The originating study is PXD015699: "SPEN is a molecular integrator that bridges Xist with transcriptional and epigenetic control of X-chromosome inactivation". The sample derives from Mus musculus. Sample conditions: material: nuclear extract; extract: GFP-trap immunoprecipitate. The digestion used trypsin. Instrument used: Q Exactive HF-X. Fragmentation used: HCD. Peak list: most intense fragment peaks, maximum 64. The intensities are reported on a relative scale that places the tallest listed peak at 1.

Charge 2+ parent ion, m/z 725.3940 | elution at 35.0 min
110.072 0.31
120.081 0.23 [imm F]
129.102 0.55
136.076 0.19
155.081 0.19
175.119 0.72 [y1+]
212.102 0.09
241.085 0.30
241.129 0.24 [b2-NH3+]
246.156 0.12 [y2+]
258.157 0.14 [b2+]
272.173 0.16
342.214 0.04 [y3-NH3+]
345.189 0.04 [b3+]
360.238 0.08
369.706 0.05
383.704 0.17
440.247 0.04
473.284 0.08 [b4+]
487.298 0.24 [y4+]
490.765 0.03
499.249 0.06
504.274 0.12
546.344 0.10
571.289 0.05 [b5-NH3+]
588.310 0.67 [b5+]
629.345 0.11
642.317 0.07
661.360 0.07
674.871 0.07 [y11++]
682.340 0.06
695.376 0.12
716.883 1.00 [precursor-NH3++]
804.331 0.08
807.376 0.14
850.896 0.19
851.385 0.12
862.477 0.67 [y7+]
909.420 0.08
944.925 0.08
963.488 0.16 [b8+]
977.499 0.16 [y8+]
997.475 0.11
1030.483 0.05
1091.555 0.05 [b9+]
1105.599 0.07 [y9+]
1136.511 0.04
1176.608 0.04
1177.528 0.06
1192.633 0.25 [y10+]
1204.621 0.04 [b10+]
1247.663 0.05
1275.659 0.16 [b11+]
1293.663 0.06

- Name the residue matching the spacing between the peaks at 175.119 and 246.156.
  The separation is 71.037, consistent with alanine (A) at residue mass 71.037.

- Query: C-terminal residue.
  R (arginine).

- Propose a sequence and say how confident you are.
  TRSKDVFEQLAR
Match confidence: firm, 99%

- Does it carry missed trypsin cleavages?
  Cleavage did not occur after R2 and K4; the total is 2.